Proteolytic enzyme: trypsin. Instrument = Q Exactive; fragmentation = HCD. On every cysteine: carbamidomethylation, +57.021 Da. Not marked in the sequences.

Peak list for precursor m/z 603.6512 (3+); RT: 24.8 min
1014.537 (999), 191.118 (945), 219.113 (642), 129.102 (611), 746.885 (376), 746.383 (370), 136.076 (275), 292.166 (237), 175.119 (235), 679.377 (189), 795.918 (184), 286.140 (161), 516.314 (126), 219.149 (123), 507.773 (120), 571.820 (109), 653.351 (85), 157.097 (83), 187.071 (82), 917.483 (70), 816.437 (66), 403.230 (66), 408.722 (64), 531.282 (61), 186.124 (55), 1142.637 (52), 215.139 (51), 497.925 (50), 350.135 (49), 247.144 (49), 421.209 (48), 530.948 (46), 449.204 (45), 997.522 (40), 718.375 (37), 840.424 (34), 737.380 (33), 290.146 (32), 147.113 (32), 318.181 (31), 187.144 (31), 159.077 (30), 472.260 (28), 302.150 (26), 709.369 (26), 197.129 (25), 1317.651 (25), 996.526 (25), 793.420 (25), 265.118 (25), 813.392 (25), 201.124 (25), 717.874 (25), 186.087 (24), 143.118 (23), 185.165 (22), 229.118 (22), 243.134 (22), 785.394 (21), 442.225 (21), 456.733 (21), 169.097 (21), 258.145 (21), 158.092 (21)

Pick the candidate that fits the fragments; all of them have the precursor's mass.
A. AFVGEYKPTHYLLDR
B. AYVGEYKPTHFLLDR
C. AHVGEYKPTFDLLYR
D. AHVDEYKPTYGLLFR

The answer is A.

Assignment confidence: confident
Identified fragments:
- VG-CO internal, 129.10
- Imm-Y, 136.08
- VG internal, 157.10
- y1-NH3, 158.09
- GE-CO internal, 159.08
- y1, 175.12
- GE internal, 187.07
- a2, 191.12
- LD-CO internal, 201.12
- b2, 219.11
- FV-CO internal, 219.15
- LD internal, 229.12
- FV internal, 247.14
- VGE internal, 286.14
- y2, 290.15
- YK internal, 292.17
- b3, 318.18
- GEY internal, 350.14
- y3, 403.23
- y6++, 408.72
- EYK internal, 421.21
- VGEY internal, 449.20
- y12+++, 497.93
- y8++, 507.77
- y4, 516.31
- y13+++, 530.95
- y13+++ isotope, 531.28
- y9++, 571.82
- y10++, 653.35
- y5, 679.38
- y11++, 717.87
- y11++ isotope, 718.38
- y12-H2O++, 737.38
- y12++, 746.38
- y12++ isotope, 746.89
- y13++, 795.92
- y6, 816.44
- y7, 917.48
- y8-H2O, 996.53
- y8, 1014.54
- y9, 1142.64